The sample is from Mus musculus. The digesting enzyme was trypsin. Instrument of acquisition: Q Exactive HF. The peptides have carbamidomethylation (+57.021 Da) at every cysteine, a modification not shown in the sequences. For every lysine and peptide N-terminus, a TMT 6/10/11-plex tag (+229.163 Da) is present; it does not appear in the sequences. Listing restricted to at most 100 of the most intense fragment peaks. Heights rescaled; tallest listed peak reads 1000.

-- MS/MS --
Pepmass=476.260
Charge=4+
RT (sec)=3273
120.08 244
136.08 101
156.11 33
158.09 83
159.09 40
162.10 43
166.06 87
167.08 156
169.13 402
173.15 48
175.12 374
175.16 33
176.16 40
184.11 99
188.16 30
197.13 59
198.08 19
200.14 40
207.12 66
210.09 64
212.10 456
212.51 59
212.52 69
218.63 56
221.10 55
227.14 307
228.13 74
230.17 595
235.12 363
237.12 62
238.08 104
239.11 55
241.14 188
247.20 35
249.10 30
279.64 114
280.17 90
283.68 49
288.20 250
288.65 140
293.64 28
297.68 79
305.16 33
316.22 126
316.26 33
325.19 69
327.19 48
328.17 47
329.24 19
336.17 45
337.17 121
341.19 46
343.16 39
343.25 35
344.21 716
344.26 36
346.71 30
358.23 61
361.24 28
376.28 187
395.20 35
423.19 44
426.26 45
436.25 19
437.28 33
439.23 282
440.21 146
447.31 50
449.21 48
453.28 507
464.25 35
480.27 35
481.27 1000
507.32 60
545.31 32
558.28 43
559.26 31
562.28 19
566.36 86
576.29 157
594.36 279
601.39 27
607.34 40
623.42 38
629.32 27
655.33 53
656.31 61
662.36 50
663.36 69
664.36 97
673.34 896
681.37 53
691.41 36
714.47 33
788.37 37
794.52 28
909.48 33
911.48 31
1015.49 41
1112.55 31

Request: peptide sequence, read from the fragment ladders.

Precursor at m/z 476.260 and 4+, hence neutral mass 1901.011 Da.

y series, read from the C-terminus, beginning at water plus a proton (19.018):
y1 175.12: +156.10 = R
y3 439.23: +264.11 = a gap consistent with T + Y
y4 576.29: +137.06 = H
y5 673.34: +97.05 = P
y6 788.37: +115.03 = D
y8 1015.49: +227.12 = a gap consistent with A + R, or L/I + N, or Q + V
y9 1112.55: +97.06 = P
Gap between the last y ion and the whole peptide (MH+): 789.47 = an unassigned stretch

With a proton (1.007) as the starting point, the b ladder from the N-terminus reads:
b1 344.21: +343.20 = N with the terminal +229.16
b2 481.27: +137.06 = H
b3 594.36: +113.09 = L/I
b4 691.41: +97.05 = P

From b 691.41, y 1112.55 and the neutral mass: 99.07 = V

Combined: NHLPVP[gap 227.12]DPH[gap 264.11]R. These steps give only the mass of each gap. Each L may be isoleucine.

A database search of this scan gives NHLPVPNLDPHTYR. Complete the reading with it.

NL weighs 227.127, for the gap of 227.12.
TY weighs 264.111, for the gap of 264.11.
Calculated mass 1901.011 Da; observed 1901.011 Da.

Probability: 0.99
Assignments:
136.08	imm. Y
158.09	y1-NH3
169.13	int(PV-CO)
175.12	y1
184.11	int(PN-CO)
197.13	int(PV)
200.14	int(NL-CO)
207.12	int(PH-CO)
212.10	int(PN)
221.10	int(HT-H2O)
228.13	int(NL)
230.17	intact tag
235.12	int(PH)
239.11	int(HT)
241.14	b2 2+
279.64	y4-H2O 2+
288.65	y4 2+
297.68	b3 2+
316.22	a1
325.19	int(PNL)
328.17	y5-H2O 2+
336.17	int(PHT)
337.17	y5 2+
343.16	int(NLD)
344.21	b1
439.23	y3
440.21	int(PNLD)
453.28	a2
464.25	b2-NH3
481.27	b2
558.28	y4-H2O
559.26	y4-NH3
566.36	a3
576.29	y4
594.36	b3
655.33	y5-H2O
656.31	y5-NH3
673.34	y5
691.41	b4
788.37	y6
1015.49	y8
1112.55	y9